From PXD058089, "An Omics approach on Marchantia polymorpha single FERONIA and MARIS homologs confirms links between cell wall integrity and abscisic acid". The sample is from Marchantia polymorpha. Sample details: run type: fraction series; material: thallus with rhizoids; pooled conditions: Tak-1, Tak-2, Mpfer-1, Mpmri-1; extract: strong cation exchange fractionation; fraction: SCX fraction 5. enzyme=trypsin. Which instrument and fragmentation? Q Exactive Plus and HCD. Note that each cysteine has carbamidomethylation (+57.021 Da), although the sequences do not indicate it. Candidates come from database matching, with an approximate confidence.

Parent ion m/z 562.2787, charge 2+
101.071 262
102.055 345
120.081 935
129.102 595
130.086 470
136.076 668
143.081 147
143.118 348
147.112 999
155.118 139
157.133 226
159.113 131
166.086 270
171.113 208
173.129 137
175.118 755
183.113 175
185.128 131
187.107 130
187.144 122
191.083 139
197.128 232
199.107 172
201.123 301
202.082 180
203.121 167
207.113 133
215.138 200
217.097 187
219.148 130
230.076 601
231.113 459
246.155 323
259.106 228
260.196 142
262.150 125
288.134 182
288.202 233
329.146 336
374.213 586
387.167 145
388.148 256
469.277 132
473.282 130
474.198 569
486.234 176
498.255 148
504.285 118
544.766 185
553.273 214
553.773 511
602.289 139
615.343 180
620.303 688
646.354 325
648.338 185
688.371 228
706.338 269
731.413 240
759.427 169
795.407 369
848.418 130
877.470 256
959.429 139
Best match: NDVFGSPM[Oxidation]LK (confidence 0.99)
PTMs: oxidation on M8
Formula: C49H78N12O16S
Mass error: +4.4 ppm
Order not shown by the fragments: N1-D2, G5-S6, P7-M8
What each peak is:
120.081  imm(F)
129.102  y1-H2O+
130.086  y1-NH3+
147.112  y1+
202.082  a2+
230.076  b2+
260.196  y2+
329.146  b3+
504.285  y4+
553.273  p-H2O++
648.338  y6+
795.407  y7+
959.429  b9-H2O+